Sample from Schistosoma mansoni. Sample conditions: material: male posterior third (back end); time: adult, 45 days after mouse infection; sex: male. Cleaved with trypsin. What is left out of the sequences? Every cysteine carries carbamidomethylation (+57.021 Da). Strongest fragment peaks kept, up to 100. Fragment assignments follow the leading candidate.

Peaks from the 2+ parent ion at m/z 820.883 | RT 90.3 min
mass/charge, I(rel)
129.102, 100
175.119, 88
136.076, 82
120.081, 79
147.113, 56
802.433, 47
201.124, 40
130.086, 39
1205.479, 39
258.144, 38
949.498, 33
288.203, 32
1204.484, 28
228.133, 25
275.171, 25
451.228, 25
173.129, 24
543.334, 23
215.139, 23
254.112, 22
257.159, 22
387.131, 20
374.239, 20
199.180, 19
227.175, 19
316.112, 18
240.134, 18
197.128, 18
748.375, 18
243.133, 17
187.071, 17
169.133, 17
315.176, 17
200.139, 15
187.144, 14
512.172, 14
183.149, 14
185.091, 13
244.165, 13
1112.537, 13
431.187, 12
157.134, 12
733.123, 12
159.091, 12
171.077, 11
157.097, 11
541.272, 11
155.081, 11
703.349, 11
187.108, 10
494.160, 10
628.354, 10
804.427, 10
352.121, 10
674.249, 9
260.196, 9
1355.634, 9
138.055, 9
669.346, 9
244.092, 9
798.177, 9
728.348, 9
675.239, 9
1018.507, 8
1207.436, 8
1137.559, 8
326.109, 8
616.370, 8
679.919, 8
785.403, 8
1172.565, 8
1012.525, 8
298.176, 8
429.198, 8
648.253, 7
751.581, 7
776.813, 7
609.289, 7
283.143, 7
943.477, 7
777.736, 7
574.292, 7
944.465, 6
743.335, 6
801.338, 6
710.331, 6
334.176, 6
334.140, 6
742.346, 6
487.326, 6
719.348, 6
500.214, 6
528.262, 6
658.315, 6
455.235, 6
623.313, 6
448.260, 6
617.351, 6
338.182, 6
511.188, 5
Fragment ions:
* 147.113 = y1+
* 275.171 = y2+
* 374.239 = y3+
* 487.326 = y4+
* 616.370 = y5+
* 802.433 = y7+
* 949.498 = y8+
* 187.071 = b2+
* 244.092 = b3+
* 129.102 = y1-H2O+
* 130.086 = y1-NH3+
* 257.159 = y2-H2O+
* 258.144 = y2-NH3+
* 785.403 = y7-NH3+
* 511.188 = b6-H2O+
* 512.172 = b6-NH3+
* 674.249 = b7-H2O+
* 675.239 = b7-NH3+
* 316.112 = internal GEE
* 334.140 = internal FGE
* 429.198 = internal GEEL
* 120.081 = Imm-F
* 136.076 = Imm-Y
Peptide: EGGGNNYFGEELVQK
Estimated confidence: firm
Mods: none | Formula: C71H105N19O26 | Theoretical neutral mass: 1639.7478 Da | Bond coverage: 9 of 14 | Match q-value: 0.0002